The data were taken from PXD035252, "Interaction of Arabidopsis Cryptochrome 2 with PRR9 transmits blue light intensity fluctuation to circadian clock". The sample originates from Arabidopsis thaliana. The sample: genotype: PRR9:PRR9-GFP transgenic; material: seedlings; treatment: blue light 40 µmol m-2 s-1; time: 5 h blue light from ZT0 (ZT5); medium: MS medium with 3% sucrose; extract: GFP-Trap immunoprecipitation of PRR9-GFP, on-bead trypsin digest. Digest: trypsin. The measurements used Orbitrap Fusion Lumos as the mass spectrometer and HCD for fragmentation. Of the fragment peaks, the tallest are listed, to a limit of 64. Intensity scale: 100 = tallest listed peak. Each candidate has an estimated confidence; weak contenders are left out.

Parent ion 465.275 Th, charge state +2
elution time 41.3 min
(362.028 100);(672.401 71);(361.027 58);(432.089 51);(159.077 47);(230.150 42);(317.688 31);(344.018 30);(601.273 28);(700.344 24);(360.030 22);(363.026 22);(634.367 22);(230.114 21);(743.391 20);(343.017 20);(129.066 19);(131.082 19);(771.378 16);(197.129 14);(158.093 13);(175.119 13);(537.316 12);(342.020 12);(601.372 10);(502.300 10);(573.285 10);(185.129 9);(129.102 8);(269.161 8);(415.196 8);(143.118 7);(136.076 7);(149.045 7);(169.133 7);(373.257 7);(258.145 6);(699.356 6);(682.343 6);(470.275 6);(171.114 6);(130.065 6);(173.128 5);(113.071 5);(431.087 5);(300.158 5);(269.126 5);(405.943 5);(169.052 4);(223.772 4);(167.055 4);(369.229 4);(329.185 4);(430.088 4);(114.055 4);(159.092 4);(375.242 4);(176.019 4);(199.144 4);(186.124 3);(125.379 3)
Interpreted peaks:
175.119 y(1) +R
373.257 y(3) +VV
502.300 y(4) +E
601.372 y(5) +V
672.401 y(6) +A
159.077 b(1) +(cam)-T
258.145 b(2) +V
329.185 b(3) +A
158.093 y(1)-NH3
131.082 a(1)
230.150 a(2)
300.158 int. AVE
Putative peptide: (cam)-TVAVEVVR, good, 85%; else none of these, speculative, 15%
Elemental formula: C40H72N12O13; Theoretical neutral mass: 928.5342 Da; Share of listed intensity explained: 26%; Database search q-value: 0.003; Measured neutral mass: 928.535 Da; Stretches of unproven order: none